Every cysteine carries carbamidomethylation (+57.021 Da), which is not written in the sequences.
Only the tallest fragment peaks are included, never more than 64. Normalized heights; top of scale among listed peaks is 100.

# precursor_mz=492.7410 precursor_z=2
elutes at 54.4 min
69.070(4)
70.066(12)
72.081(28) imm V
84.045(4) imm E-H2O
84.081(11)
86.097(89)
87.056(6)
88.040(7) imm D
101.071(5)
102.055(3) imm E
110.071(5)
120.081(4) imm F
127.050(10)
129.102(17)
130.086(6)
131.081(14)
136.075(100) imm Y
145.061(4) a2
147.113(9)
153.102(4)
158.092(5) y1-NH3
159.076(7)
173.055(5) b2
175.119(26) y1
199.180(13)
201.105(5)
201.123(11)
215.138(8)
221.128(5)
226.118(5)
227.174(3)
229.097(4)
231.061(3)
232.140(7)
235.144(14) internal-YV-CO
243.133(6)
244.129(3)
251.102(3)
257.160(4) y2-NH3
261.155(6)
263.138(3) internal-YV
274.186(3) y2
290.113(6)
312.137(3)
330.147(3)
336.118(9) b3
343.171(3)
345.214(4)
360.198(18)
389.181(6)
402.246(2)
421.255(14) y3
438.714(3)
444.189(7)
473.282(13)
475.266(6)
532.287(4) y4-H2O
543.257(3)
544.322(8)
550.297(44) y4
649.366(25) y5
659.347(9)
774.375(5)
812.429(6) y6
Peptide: GDYVEFVR (0.99)
Molecular formula: C45H65N11O14; Theoretical neutral mass: 983.4712 Da; Precursor mass error: -3.9 ppm; Matched intensity: 45%; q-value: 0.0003; Species: Segatella baroniae; Measured neutral mass: 983.467 Da
Probably mixed in: SAPMTNVDDALQGR (3+), giving b2 159.076, y2 232.140, y3 360.198, y4 473.282, y5 544.322, y6 659.347, y7 774.375

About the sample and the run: Source species: Segatella baroniae B14. Conditions of this sample: strain: B14; material: cells; medium: M2-B. The digestion used trypsin. The fragmentation method was HCD, and the measurements were made on Q Exactive HF.